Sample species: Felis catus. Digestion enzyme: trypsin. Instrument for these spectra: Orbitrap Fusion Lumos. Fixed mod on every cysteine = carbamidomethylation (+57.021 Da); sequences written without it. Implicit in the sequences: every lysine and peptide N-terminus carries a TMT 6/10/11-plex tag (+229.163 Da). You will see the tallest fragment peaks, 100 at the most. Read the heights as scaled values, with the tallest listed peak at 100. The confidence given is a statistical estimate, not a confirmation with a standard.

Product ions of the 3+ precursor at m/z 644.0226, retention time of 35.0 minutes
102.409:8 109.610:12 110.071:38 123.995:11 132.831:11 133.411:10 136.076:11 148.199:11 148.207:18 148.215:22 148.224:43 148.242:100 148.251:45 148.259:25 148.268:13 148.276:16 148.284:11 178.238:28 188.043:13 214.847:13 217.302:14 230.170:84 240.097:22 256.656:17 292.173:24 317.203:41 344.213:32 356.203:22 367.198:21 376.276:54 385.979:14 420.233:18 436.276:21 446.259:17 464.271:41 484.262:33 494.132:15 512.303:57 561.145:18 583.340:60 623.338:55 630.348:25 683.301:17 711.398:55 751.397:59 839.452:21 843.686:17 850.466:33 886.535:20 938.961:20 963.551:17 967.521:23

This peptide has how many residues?
Length: 13 residues.

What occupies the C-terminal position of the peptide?
Residue: lysine (K).

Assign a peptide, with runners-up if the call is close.
1. NPAAQQQLVQSCK	very high

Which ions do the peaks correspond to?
[(376.276, "y1"), (623.338, "y3"), (751.397, "y4"), (850.466, "y5"), (963.551, "y6"), (344.213, "b1"), (512.303, "b3"), (583.340, "b4"), (711.398, "b5"), (839.452, "b6"), (967.521, "b7"), (367.198, "y4-H2O++"), (230.170, "whole tag")]

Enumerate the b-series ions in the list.
b1, b3, b4, b5, b6 and b7.

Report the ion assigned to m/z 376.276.
The peak at m/z 376.276 belongs to y1, i.e. the last residue (K), charge 1+.